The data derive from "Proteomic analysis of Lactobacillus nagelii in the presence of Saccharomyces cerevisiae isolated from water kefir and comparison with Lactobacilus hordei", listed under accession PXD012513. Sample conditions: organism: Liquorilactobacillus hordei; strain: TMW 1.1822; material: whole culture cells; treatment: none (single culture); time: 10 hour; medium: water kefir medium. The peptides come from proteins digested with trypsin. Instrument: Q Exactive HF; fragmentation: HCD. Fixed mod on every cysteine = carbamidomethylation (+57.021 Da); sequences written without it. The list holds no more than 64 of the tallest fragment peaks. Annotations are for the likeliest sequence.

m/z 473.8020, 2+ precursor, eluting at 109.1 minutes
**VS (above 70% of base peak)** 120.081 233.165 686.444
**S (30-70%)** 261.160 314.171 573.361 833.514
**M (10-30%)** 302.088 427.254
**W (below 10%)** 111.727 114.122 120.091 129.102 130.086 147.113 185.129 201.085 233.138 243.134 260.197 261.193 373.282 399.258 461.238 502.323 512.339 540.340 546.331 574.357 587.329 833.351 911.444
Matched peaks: y1 +K 147.113, y2 +L 260.197, y3 +L 373.282, y4 +E 502.323, y5 +A 573.361, y6 +L 686.444, y7 +F 833.514, b2 +LF 261.160, y1-H2O 129.102, y1-NH3 130.086, a2 233.165, internal LA 185.129, internal AE 201.085, internal EL 243.134, internal LAE 314.171, internal LAEL 427.254, internal FLAE 461.238, imm F 120.081
Top hit: LFLAELLK
Confidence in the match: 0.99
Alternative assignments: nothing close
Mods: none; Elemental formula: C47H79N9O11; Theoretical neutral mass: 945.5899 Da; Error: -0.5 ppm; Bond coverage: 7 of 7; Protein match: Pyruvate oxidase (BSQ49_08970, A0A3S6QQI6); Precursor neutral mass: 945.589 Da; Stretches of unproven order: none